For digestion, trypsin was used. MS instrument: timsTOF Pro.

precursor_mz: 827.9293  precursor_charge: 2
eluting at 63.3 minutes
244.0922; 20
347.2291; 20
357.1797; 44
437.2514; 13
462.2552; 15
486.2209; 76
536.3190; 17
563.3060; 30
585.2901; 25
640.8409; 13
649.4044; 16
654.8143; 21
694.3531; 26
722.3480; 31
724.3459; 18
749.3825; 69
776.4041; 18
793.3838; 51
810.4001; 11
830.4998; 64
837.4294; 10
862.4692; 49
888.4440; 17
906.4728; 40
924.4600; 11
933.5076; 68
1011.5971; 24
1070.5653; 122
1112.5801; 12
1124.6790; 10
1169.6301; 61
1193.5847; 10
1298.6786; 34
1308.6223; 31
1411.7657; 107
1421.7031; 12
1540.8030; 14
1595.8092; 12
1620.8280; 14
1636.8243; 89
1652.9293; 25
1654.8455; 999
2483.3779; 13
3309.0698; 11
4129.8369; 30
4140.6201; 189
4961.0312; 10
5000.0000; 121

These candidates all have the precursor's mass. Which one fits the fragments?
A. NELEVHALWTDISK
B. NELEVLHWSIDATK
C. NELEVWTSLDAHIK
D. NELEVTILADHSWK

A (NELEVHALWTDISK). Series b and y, matched ions: 22 for A, 9 for B, 9 for C and 9 for D.

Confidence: 99%
Labelled peaks: p 1654.8455; y9 1070.5653; y12 1411.7657; b4 486.2209; y6 749.3825; y8 933.5076; y10 1169.6301; b7 793.3838; y7 862.4692; b3 357.1797; b8 906.4728; y11 1298.6786; b6 722.3480; b11 1308.6223; y5 563.3060; a6 694.3531; b5 585.2901; b11(2+) 654.8143; b2 244.0922; y3 347.2291; y4 462.2552; y13 1540.8030; y11-H2O(2+) 640.8409; b12 1421.7031; b10 1193.5847